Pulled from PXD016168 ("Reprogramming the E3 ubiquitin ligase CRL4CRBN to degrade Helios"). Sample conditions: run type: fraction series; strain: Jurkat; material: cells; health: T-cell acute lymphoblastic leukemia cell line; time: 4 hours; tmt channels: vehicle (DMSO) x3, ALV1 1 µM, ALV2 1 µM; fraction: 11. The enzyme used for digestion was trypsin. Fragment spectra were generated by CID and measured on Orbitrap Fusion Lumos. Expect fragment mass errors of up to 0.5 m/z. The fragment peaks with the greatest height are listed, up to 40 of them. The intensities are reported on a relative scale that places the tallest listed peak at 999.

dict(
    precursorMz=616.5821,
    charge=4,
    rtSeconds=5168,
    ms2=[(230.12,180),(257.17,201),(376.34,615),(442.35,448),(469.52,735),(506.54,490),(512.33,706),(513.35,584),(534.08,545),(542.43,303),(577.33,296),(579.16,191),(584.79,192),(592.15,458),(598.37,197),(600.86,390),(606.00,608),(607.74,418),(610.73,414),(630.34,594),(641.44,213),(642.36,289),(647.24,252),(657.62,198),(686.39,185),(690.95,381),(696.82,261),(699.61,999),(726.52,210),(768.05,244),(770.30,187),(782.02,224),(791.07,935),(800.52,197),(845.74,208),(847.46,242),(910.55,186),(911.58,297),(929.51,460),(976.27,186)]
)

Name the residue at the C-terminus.
K = lysine.

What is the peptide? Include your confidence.
(tmt)-VWDVAEHSQVAELQEHK(tmt) (near certain)

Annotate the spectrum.
y1: 376.34
y2: 513.35
y2++: 257.17
y3: 642.36
y4: 770.30
y5++: 442.35
y7++: 542.43
y8++: 592.15
y10++: 699.61
y11++: 768.05
y11+++: 512.33
y13+++: 579.16
b3: 630.34
b5: 800.52
b6: 929.51
b7++: 534.08
b8++: 577.33
b9++: 641.44
b10++: 690.95
b11++: 726.52
b12++: 791.07
b13++: 847.46
b15++: 976.27
b16+++: 696.82
b12-H2O++: 782.02
b14++ or b6-H2O: 911.58

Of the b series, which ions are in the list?
b3, b5, b6, b7, b8, b9, b10, b11, b12, b13, b15 and b16.

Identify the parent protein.
Mitogen-activated protein kinase-binding protein 1 (MAPKBP1, O60336), residues 118 to 134.